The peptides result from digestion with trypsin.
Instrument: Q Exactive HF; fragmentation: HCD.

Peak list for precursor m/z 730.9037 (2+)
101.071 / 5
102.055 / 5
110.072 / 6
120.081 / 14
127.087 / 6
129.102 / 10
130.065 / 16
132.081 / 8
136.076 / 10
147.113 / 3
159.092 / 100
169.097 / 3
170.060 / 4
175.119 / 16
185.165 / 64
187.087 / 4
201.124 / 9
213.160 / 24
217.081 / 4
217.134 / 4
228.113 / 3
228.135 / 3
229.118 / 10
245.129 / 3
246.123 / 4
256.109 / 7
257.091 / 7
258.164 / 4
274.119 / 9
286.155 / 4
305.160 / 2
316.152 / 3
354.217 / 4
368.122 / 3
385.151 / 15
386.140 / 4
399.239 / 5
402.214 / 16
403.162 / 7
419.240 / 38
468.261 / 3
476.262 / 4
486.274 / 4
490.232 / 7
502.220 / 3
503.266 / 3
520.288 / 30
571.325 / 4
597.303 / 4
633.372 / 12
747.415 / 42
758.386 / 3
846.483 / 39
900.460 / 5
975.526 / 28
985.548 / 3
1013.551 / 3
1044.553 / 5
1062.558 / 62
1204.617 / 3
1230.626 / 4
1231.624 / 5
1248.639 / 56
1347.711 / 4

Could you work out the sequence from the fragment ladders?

The 2+ precursor ion, m/z 730.9037, has neutral mass 1459.793 Da.

y fragments, read from the C-terminus, starting with one water and one proton (19.018):
y1 175.119: +156.101 = R
y3 419.240: +244.121 = maybe F + P, or L/I + M; order not shown
y4 520.288: +101.048 = T
y5 633.372: +113.084 = L/I
y6 747.415: +114.043 = N
y7 846.483: +99.068 = V
y8 975.526: +129.043 = E
y9 1062.558: +87.032 = S
y10 1248.639: +186.081 = W
y11 1347.711: +99.072 = V
From the final y ion to the whole peptide (MH+): 113.09 = L/I

Stepping through the b ions from the N-terminus, beginning from a proton (1.007):
b2 213.160: +212.153 = maybe L/I + V; order not shown
b3 399.239: +186.079 = W
b4 486.274: +87.035 = S

Reading, N- to C-terminus: LVWSEVNLT(244.121 Da)R (unresolved stretches are given as masses). Any L could be I.

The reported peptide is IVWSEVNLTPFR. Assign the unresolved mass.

Gap 244.121 -> PF (244.121)
Whole peptide: calculated 1459.782 Da, measured 1459.793.

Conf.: confident
Labelled peaks:
102.06 Imm-E
120.08 Imm-F
159.09 Imm-W
175.12 y1
185.17 a2
201.12 internal EV-CO
213.16 b2
217.08 internal SE
217.13 internal PF-CO
228.14 internal NL
229.12 internal EV
245.13 internal PF
246.12 internal WS-CO
256.11 internal WS-H2O
274.12 internal WS
286.16 internal VW
305.16 y2-NH3
316.15 internal SEV
385.15 internal WSE-H2O
399.24 b3
402.21 y3-NH3
403.16 internal WSE
419.24 y3
468.26 b4-H2O
486.27 b4
503.27 y4-NH3
520.29 y4
597.30 b5-H2O
633.37 y5
747.42 y6
846.48 y7
975.53 y8
1044.55 y9-H2O
1062.56 y9
1230.63 y10-H2O
1231.62 y10-H2O isotope
1248.64 y10
1347.71 y11